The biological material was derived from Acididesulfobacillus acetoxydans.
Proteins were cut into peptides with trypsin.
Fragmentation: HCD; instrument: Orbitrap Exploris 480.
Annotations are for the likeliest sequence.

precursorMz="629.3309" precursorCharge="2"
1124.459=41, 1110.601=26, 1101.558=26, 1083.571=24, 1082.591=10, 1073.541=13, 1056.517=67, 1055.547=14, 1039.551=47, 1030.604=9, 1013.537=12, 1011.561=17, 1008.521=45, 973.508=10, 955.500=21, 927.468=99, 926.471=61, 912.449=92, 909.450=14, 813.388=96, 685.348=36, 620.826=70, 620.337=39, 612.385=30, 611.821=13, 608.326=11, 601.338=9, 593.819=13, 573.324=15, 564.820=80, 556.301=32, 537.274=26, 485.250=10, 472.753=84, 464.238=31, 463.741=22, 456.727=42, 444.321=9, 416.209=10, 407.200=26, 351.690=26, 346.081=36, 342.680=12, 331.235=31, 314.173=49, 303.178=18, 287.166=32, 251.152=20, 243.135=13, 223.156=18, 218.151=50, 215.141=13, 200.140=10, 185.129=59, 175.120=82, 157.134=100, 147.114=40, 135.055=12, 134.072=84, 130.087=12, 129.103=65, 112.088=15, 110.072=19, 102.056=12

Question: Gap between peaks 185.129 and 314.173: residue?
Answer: The gap is 129.044, which matches glutamate (E), residue mass 129.043.

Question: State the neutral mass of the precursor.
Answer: By the relation M = (m/z − 1.00728) × 2, M is 1256.647 Da.

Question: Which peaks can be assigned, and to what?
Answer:
102.056 imm(E)
112.088 imm(R-NH3)
157.134 a2
175.120 y1
185.129 b2
215.141 internal IE-CO
243.135 internal IE
303.178 y2
314.173 b3
342.680 y5-H2O²⁺
351.690 y5²⁺
407.200 y6-H2O²⁺
416.209 y6²⁺
463.741 y7-H2O²⁺
464.238 y7-NH3²⁺
472.753 y7²⁺
537.274 y8²⁺
556.301 b5
573.324 y4
593.819 y9²⁺
620.337 p-H2O²⁺
620.826 p-NH3²⁺
685.348 b6
927.468 y7-NH3
955.500 b8
1056.517 y8-NH3
1073.541 y8

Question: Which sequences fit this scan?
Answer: AIELEENRQR
Posterior probability: 90%
Apparently also in the isolation window: ARQEAQEIIAK/2 at m/z 628.86, with y1 147.114, y2 218.151, y3 331.235, y4 444.321, b4 485.250, b7 813.388, b8 926.471, b10 1110.601